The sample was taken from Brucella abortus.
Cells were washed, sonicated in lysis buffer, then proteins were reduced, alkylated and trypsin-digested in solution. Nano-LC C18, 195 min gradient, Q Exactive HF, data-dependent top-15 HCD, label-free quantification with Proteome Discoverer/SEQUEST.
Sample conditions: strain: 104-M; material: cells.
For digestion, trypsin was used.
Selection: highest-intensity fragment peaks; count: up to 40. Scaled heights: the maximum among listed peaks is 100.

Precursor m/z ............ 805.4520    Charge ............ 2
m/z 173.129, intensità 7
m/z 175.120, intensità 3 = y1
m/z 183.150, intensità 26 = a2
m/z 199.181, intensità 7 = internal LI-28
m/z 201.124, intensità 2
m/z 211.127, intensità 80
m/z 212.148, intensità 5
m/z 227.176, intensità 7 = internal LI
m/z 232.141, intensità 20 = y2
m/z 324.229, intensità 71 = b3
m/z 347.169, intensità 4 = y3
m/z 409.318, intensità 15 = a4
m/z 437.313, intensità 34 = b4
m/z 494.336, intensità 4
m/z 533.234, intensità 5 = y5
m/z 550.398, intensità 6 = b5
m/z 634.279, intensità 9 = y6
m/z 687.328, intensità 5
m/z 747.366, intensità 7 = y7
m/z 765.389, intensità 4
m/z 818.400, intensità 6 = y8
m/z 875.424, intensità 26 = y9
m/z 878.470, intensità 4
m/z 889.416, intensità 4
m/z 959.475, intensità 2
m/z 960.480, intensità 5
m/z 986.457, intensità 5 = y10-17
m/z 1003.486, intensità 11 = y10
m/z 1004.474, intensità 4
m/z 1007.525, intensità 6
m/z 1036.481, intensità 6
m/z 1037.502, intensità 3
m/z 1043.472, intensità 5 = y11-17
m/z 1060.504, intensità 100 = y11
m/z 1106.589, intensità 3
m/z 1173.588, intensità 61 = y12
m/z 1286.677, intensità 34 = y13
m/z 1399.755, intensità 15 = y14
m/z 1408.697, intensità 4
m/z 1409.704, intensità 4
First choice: PLIIIGQGALTGEDGR (very strong)
PTMs: none
Molecular formula: C70H120N20O23
Calculated monoisotopic mass: 1608.8835 Da
Precursor mass error: +3.7 ppm
Bonds covered: 13 of 15
Neutral mass: 1608.889 Da
Order not fixed by the main ion series: P1-L2, G12-E13